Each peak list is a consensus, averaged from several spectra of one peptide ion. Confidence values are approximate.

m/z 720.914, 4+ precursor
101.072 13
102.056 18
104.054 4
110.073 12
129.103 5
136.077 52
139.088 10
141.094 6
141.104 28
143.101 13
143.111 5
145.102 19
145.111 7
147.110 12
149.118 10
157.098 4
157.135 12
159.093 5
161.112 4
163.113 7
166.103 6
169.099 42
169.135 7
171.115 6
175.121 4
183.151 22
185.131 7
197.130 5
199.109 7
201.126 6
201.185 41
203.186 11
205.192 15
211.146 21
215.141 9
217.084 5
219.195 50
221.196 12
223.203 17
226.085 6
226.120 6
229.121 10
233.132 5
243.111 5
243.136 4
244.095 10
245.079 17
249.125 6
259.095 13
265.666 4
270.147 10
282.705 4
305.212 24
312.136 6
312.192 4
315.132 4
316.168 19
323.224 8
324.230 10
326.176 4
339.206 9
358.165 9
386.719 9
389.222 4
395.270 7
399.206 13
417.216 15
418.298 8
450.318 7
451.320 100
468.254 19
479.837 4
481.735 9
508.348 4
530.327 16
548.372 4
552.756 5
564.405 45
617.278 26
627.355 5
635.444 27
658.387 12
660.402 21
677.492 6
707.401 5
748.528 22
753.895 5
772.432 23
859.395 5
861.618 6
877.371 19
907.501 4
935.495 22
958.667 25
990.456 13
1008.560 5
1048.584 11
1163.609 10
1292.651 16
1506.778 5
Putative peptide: (itraq8)-PQQNYLDELTPAFTPLLAIK(itraq8)
How sure: 99%
Close rivals: none found
Modified residues: an iTRAQ 8-plex tag on the N-terminus and an iTRAQ 8-plex tag on K20
Chemical formula: C120[13C]14H214N30[15N]2O37
Monoisotopic mass: 2879.6258 Da
Bond coverage: 14 of 19
Annotation: {"imm(Q)": 101.072, "imm(E)": 102.056, "imm(Y)": 136.077, "internal TPA": 270.147, "y2++": 282.705, "cleaved tag": 305.212, "internal LTP": 312.192, "internal PAF": 316.168, "internal PLL": 324.230, "internal LDE": 358.165, "internal PLLA": 395.270, "internal TPAF": 417.216, "y1": 451.320, "y6++": 479.837, "internal PLLAI": 508.348, "b2": 530.327, "y2": 564.405, "internal PAFTPL": 627.355, "y3": 635.444, "b3": 658.387, "y4": 748.528, "b4": 772.432, "y5": 861.618, "a5": 907.501, "b5": 935.495, "y6": 958.667, "b6": 1048.584, "b7": 1163.609, "b8": 1292.651, "b10": 1506.778}

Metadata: Organism of origin: Escherichia coli. Fragmentation technique: HCD.